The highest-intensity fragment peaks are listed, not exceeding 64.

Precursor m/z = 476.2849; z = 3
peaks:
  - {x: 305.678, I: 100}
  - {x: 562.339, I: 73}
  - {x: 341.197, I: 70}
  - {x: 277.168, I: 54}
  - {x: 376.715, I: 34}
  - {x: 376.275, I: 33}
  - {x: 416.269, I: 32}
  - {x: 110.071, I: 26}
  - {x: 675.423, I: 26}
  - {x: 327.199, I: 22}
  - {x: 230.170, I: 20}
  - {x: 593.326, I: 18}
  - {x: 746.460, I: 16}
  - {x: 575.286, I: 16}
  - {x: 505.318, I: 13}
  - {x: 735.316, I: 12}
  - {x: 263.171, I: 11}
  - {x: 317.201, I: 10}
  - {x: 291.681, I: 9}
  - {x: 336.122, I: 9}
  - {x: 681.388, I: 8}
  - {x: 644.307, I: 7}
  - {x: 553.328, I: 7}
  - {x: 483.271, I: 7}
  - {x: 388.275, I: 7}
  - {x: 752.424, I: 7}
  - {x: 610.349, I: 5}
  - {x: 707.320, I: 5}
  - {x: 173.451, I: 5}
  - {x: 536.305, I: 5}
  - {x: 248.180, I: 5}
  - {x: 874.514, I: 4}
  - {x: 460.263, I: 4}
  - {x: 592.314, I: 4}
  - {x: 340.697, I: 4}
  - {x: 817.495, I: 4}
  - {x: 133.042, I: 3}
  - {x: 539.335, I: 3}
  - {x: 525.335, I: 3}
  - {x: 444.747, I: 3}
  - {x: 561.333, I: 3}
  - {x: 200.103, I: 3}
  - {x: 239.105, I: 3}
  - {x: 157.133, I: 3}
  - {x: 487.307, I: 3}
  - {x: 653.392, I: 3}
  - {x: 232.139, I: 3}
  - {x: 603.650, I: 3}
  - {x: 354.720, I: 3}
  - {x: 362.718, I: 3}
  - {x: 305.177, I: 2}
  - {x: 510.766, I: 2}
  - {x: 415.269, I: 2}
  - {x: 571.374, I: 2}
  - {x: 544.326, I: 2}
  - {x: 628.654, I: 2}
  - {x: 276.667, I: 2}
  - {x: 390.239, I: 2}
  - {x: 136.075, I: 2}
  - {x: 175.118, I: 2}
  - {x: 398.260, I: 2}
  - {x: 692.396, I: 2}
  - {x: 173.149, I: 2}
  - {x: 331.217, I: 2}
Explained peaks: 376.275 (y1+) | 505.318 (y2+) | 562.339 (y3+) | 675.423 (y4+) | 746.460 (y5+) | 817.495 (y6+) | 874.514 (y7+) | 317.201 (b1+) | 416.269 (b2+) | 553.328 (b3+) | 277.168 (b3++) | 610.349 (b4+) | 305.678 (b4++) | 681.388 (b5+) | 341.197 (b5++) | 752.424 (b6+) | 376.715 (b6++) | 487.307 (y2-H2O+) | 544.326 (y3-H2O+) | 398.260 (b2-H2O+) | 388.275 (a2+) | 525.335 (a3+) | 653.392 (a5+) | 200.103 (int GAA) | 110.071 (imm(H)) | 230.170 (whole tag)
Plausible peptides:
#1 [TMT6plex]-SVHGAALGEK[TMT6plex] | very high
Modified residues: a TMT 6/10/11-plex tag on the N-terminus and a TMT 6/10/11-plex tag on K10
Calculated monoisotopic mass: 1425.8346 Da
Bond coverage: 9 of 9
Neutral mass: 1425.833 Da
Peptide ends: one end was not made by the enzyme

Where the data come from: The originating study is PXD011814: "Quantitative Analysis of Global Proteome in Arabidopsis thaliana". Taxon: Arabidopsis thaliana. Recorded for this sample: material: seedling. Protein cleavage by trypsin. These are HCD spectra acquired on Q Exactive.